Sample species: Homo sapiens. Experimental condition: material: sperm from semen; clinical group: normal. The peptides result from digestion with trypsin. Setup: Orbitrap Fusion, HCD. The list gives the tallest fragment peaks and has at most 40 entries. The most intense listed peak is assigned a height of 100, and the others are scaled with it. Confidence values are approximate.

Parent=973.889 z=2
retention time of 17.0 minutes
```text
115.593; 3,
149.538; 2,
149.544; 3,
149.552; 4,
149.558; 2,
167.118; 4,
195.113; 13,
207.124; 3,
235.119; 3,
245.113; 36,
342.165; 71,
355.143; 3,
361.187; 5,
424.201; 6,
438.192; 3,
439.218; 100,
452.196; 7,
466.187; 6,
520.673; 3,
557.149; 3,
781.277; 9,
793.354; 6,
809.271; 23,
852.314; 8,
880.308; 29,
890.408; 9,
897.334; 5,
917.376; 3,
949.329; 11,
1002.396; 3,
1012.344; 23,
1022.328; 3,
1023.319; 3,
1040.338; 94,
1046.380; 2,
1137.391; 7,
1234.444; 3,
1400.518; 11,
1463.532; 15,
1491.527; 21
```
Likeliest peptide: C[Carbamidomethyl]PSSC[Carbamidomethyl]PHAC[Carbamidomethyl]PPPC[Carbamidomethyl]PPPE (confidence 90%)
Chemical formula: C80H119N23O26S4
Matched intensity: 47%
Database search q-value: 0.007
From protein: Late cornified envelope-like proline-rich protein 1 (LELP1, Q5T871)
Residues: 82-98
Species: Homo sapiens
Observed mass: 1945.763 Da
Residues whose order the peaks leave open: C1-A8, P11-C13, P16-E17
Fragment annotation: y4 439.218 | y3 342.165 | y2 245.113 | int. PP 195.113 | y8 890.408 | int. C[Carbamidomethyl]PPP 452.196 | y7 793.354 | int. C[Carbamidomethyl]PHA 466.187 | b8 897.334 | int. PP-CO 167.118 | int. PH-CO 207.124 | int. C[Carbamidomethyl]PP 355.143 | int. PH 235.119